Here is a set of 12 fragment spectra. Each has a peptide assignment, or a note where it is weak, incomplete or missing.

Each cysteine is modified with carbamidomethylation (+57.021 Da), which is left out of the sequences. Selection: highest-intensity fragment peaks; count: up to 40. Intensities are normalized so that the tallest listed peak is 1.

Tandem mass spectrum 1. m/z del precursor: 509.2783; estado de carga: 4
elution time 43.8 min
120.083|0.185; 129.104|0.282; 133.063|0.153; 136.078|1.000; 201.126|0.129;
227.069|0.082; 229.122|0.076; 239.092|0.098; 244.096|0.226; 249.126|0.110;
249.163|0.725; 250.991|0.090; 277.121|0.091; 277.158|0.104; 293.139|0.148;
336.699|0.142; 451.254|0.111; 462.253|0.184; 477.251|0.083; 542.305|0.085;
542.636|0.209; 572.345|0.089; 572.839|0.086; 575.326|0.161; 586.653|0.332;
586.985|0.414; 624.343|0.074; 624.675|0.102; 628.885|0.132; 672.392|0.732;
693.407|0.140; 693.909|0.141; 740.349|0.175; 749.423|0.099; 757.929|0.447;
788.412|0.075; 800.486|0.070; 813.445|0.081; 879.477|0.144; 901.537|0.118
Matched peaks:
462.253,y3
672.392,y5
336.699,y5^2
800.486,y6
901.537,y7
572.345,y9^2
628.885,y10^2
693.407,y11^2
757.929,y12^2
879.477,y14^2
586.653,y14^3
624.343,y15^3
277.158,b2
586.985,b14^3
749.423,y12-NH3^2
813.445,y13-NH3^2
249.163,a2
201.126,int ID-CO
229.122,int ID
244.096,int DQ
136.078,imm. Y
624.675,y15^3 isotope
693.909,y11^2 isotope
Candidates, best first:
- YIDQEELNKTKPIWTR - 90%
Precursor mass error: +12.7 ppm; Share of listed intensity explained: 72%; Precursor neutral mass: 2033.084 Da; Order not fixed by the main ion series: D3-Q4, N8-K9, P12-I13, T15-R16

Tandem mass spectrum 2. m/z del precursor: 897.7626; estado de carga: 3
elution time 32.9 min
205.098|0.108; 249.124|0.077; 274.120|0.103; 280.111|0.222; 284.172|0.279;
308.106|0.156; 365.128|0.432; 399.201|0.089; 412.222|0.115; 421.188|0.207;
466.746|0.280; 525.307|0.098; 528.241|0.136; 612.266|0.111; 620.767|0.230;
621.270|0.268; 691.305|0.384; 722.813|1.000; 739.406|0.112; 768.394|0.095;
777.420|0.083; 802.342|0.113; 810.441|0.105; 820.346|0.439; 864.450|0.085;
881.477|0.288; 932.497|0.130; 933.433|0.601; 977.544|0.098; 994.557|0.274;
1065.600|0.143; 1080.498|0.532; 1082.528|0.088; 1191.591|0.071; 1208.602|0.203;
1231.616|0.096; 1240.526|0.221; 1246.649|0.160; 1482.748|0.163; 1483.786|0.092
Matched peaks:
284.172,y2
399.201,y3
528.241,y4
691.305,y5
820.346,y6
933.433,y7
1080.498,y8
1240.526,y9
620.767,y9^2
722.813,y11^2
1082.528,b17^2
802.342,y6-H2O
205.098,int GF
280.111,int FC-CO
308.106,int FC
365.128,int GFC
421.188,int CFL
621.270,y9^2 isotope
Candidates, best first:
- HQPDDKKKNRGFCFLEYEDHK - 90%
Precursor mass error: +0.0 ppm; Share of listed intensity explained: 65%; Precursor neutral mass: 2690.266 Da; Order not fixed by the main ion series: H1-R10, G11-F12, H20-K21

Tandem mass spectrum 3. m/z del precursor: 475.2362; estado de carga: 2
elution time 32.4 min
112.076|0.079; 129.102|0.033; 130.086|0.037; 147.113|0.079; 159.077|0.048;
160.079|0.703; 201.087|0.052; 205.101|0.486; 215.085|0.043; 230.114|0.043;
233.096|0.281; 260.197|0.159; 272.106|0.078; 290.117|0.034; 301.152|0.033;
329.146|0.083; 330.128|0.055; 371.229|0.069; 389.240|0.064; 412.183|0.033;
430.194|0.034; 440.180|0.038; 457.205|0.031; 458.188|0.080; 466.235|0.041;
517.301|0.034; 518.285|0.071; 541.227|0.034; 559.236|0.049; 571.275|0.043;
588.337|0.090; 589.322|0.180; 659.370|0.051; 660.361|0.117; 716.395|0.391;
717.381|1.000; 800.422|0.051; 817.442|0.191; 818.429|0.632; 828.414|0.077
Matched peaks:
147.113,y1
260.197,y2
389.240,y3
518.285,y4
589.322,y5
660.361,y6
717.381,y7
818.429,y8
233.096,b2
290.117,b3
129.102,y1-H2O
130.086,y1-NH3
371.229,y3-H2O
800.422,y8-H2O
215.085,b2-H2O
272.106,b3-H2O
205.101,a2
466.235,prec-H2O^2
159.077,int TG
201.087,int AE
230.114,int TGA
301.152,int TGAA
329.146,int GAAE
330.128,int AEQ(deam)
Candidates, best first:
- MTGAAEQ(deam)IK - 99%
Precursor mass error: -0.8 ppm; Share of listed intensity explained: 66%; Precursor neutral mass: 948.458 Da; Order not fixed by the main ion series: none

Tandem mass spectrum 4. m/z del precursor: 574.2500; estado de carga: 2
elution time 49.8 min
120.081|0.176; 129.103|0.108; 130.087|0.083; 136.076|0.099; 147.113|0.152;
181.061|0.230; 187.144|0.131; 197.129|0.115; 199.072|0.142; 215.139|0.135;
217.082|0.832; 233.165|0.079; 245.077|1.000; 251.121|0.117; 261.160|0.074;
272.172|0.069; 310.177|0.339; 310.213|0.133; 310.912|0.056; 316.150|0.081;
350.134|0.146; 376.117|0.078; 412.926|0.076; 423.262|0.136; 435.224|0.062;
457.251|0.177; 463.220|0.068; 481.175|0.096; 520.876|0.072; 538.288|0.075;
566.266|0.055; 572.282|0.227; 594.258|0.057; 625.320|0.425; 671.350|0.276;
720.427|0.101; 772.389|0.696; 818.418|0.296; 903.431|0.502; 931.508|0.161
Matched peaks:
147.113,y1
310.177,y2
423.262,y3
538.288,y4
625.320,y5
772.389,y6
903.431,y7
245.077,b2
376.117,b3
129.103,y1-H2O
130.087,y1-NH3
217.082,a2
316.150,int SDI
350.134,int FSD
463.220,int FSDI
481.175,int MFSD
120.081,imm. F
136.076,imm. Y
Candidates, best first:
- DEMFSDIYK - 90%
Precursor mass error: -4.2 ppm; Share of listed intensity explained: 64%; Precursor neutral mass: 1146.485 Da; Order not fixed by the main ion series: D1-E2

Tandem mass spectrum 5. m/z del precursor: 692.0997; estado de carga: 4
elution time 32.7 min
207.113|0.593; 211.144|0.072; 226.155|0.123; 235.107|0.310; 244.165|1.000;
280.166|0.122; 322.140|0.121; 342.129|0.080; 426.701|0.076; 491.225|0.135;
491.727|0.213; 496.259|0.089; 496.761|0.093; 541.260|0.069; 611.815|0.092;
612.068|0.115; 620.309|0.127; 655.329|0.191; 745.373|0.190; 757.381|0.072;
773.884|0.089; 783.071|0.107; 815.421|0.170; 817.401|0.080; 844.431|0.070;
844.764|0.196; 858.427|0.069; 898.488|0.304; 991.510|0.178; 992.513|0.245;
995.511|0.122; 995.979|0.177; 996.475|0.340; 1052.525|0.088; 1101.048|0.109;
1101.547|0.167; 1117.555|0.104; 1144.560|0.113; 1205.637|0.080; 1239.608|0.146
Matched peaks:
244.165,y2
898.488,y8
1239.608,y11
620.309,y11^2
1117.555,y20^2
745.373,y20^3
783.071,y21^3
815.421,y22^3
611.815,y22^4
844.431,y23^3
235.107,b2
322.140,b3
226.155,y2-H2O
995.511,y9-H2O
207.113,a2
211.144,int PL
342.129,int PED
655.329,int PSLLED
612.068,y22^4 isotope
844.764,y23^3 isotope
Candidates, best first:
- AYSPLGSPDRPWAKPEDPSLLEDPK - 90%
Precursor mass error: -0.4 ppm; Share of listed intensity explained: 62%; Precursor neutral mass: 2764.370 Da; Order not fixed by the main ion series: A1-Y2, G6-K14, P15-D17, P18-D23, P24-K25

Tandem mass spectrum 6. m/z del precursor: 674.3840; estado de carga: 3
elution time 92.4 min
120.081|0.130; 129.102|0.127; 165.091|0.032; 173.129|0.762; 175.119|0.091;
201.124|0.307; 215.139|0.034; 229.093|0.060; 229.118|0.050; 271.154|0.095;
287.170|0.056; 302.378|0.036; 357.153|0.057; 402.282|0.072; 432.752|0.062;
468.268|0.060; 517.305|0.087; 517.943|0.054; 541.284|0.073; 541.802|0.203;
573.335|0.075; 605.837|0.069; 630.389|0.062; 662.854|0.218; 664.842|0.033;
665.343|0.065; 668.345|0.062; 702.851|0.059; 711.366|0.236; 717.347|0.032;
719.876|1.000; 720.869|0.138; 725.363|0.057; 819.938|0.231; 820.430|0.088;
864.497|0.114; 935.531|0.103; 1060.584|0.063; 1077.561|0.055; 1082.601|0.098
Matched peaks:
175.119,y1
402.282,y3
517.305,y4
630.389,y5
864.497,y7
432.752,y7^2
935.531,y8
468.268,y8^2
1082.601,y9
541.802,y9^2
120.081,imm. F
Candidates, best first:
- QIKVLNN(deam)KFASFIDKVR - 30%
- QIKVLN(deam)NKFASFIDKVR - 25%
- Q(deam)IKVLNNKFASFIDKVR - 20%
- QIKVLNNKFASFIDKVR as its M+1 isotope - 10%
Precursor neutral mass: 2020.130 Da

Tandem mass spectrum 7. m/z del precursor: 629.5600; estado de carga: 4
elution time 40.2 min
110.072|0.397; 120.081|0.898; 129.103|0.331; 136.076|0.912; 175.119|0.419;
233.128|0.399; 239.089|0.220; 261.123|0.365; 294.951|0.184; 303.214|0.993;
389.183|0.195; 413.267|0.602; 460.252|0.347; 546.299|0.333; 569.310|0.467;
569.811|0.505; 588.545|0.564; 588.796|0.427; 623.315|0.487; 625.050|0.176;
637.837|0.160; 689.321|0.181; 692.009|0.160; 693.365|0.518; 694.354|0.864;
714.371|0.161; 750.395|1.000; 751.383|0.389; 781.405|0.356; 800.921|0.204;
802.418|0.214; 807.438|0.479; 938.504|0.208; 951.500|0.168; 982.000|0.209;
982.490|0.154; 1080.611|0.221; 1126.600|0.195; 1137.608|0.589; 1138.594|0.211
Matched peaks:
175.119,y1
303.214,y2
546.299,y4
693.365,y5
1137.608,y9
569.310,y9^2
637.837,y10^2
750.395,y12^2
800.921,y13^2
982.000,y16^2
588.545,y19^4
261.123,b2
689.321,b11^2
233.128,a2
625.050,prec-NH3^4
389.183,int PYQ
110.072,imm. H
120.081,imm. F
136.076,imm. Y
569.811,y9^2 isotope
588.796,y19^4 isotope
Candidates, best first:
- YPYQSFQTPQHPSFLFQDKR as its M+1 isotope - 85%
- anything else - 15%
Share of listed intensity explained: 62%; Precursor neutral mass: 2514.211 Da (M+1 peak); Order not fixed by the main ion series: Y3-Q4, S5-Q7, P9-Q10, P12-L15, Q17-D18

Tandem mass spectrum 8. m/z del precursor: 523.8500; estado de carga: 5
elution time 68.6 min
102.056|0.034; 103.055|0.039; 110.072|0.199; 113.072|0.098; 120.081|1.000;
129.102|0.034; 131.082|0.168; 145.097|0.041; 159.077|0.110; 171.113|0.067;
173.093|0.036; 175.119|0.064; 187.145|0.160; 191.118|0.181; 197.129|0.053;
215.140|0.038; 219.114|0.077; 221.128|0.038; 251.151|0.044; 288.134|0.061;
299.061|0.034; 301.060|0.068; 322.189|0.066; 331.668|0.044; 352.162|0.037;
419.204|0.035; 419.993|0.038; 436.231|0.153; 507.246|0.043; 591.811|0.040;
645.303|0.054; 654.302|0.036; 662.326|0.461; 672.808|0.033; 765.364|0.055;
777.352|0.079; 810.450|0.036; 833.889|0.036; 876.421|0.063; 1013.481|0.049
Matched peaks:
175.119,y1
322.189,y2
436.231,y3
662.326,y5
331.668,y5^2
777.352,y6
876.421,y7
1013.481,y8
507.246,y8^2
765.364,y12^2
833.889,y13^2
419.204,y3-NH3
645.303,y5-NH3
251.151,int LH
352.162,int HVD
102.056,imm. E
110.072,imm. H
120.081,imm. F
Candidates, best first:
- (carb)-TFSQLSELHCDKLHVDPENFR - 90%
Precursor mass error: -3.7 ppm; Share of listed intensity explained: 63%; Precursor neutral mass: 2614.214 Da; Order not fixed by the main ion series: T1-L8, C10-L13, P17-E18

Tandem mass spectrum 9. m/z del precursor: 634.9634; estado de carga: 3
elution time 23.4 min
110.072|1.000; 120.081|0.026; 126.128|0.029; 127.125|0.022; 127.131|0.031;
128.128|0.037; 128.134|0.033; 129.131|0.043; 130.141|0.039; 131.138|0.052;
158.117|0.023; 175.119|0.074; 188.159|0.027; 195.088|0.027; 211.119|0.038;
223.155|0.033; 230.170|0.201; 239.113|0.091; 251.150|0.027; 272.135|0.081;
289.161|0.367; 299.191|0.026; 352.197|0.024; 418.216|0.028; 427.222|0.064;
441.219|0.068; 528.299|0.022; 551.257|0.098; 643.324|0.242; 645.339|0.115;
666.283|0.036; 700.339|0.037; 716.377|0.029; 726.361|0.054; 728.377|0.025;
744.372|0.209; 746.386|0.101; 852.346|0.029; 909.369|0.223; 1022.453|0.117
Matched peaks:
175.119,y1
289.161,y2
551.257,y4
666.283,y5
852.346,y7
909.369,y8
1022.453,y9
272.135,y2-NH3
211.119,int TH-CO
223.155,int HL-CO
239.113,int TH
251.150,int HL
352.197,int THL
110.072,imm. H
120.081,imm. F
Candidates, best first:
- VKATAGDTHLGGEDFDNR - 90%
Precursor mass error: -9.7 ppm; Share of listed intensity explained: 59%; Precursor neutral mass: 1901.868 Da; Order not fixed by the main ion series: V1-H9, G12-E13, F15-D16

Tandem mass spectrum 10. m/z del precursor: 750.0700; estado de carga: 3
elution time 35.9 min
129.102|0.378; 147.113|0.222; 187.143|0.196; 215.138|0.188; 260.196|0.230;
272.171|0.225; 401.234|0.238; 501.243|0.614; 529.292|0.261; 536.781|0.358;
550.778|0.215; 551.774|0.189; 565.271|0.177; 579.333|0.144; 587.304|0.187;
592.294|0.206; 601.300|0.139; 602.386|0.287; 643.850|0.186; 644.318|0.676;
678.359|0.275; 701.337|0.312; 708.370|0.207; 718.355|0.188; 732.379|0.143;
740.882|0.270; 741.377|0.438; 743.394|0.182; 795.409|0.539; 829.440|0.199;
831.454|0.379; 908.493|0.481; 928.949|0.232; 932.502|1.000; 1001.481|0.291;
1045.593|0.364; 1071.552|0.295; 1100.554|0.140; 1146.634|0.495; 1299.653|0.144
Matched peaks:
147.113,y1
260.196,y2
187.143,y3^2
602.386,y6
831.454,y8
932.502,y9
1045.593,y10
1146.634,y11
551.774,b10^2
129.102,y1-H2O
1299.653,b12-NH3
Candidates, best first:
- KM(ox)LVDDIGDVTITNDGATILK - 90%
Precursor mass error: +9.5 ppm; Share of listed intensity explained: 33%; Precursor neutral mass: 2247.188 Da; Order not fixed by the main ion series: K1-V10, N14-D15, G16-T18

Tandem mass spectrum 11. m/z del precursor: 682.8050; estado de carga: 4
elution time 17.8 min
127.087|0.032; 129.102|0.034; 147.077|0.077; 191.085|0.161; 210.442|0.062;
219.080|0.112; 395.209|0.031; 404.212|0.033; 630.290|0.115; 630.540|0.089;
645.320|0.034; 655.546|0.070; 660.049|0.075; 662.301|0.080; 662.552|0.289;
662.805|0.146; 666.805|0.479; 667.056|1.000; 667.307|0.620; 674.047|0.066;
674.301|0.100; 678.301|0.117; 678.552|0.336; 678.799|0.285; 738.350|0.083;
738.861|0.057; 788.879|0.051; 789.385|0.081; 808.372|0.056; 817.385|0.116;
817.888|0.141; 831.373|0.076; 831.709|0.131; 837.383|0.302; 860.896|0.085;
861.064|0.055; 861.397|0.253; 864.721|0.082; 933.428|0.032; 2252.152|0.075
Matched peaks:
147.077,y1
404.212,y3
395.209,y6^2
645.320,y10^2
738.350,y12^2
788.879,y13^2
817.385,y14^2
860.896,y15^2
808.372,y22^3
837.383,y23^3
861.064,y24^3
219.080,b2
191.085,a2
666.805,prec-CH4SO^4
678.301,prec-H2O^4
678.552,prec-NH3^4
667.056,prec-CH4SO^4 isotope
667.307,prec-CH4SO^4 2nd isotope
678.799,prec-NH3^4 isotope
789.385,y13^2 isotope
817.888,y14^2 isotope
Candidates, best first:
- M(ox)ASEREGSGSSGTGEQKEDQKEEKQ - 90%
Precursor mass error: +0.7 ppm; Share of listed intensity explained: 70%; Precursor neutral mass: 2727.191 Da; Order not fixed by the main ion series: E4-S10, G14-E15, Q16-D19, Q20-E22, E23-K24

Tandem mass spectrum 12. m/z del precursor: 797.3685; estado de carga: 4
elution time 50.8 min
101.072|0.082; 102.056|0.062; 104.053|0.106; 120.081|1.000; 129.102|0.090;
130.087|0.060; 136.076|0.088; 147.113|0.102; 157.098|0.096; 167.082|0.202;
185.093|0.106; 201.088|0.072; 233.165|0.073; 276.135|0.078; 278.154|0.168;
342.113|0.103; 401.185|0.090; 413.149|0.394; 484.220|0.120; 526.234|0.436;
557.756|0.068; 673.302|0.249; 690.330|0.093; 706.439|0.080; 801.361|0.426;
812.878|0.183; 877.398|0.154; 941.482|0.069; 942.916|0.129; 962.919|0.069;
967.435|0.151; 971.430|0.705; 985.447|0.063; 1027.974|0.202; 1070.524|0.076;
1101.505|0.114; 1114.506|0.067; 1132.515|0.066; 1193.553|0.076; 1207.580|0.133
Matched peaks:
147.113,y1
278.154,y2
941.482,y8
1070.524,y9
1207.580,y10
812.878,y14^2
877.398,y15^2
942.916,y16^2
971.430,y17^2
1027.974,y18^2
1101.505,y19^2
985.447,b8
1132.515,b9
129.102,y1-H2O
130.087,y1-NH3
962.919,y17-NH3^2
967.435,b8-H2O
1114.506,b9-H2O
201.088,int EA
276.135,int FQ
101.072,imm. Q
102.056,imm. E
104.053,imm. M
120.081,imm. F
Candidates, best first:
- (ac)-PEALFQPCFLGMESCGIHETTFNSIMK - 90%
Precursor mass error: +3.7 ppm; Share of listed intensity explained: 60%; Precursor neutral mass: 3185.445 Da; Order not fixed by the main ion series: P1-C8, S14-I17, T20-I25

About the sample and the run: Sample origin: Homo sapiens. The fragmentation method was HCD.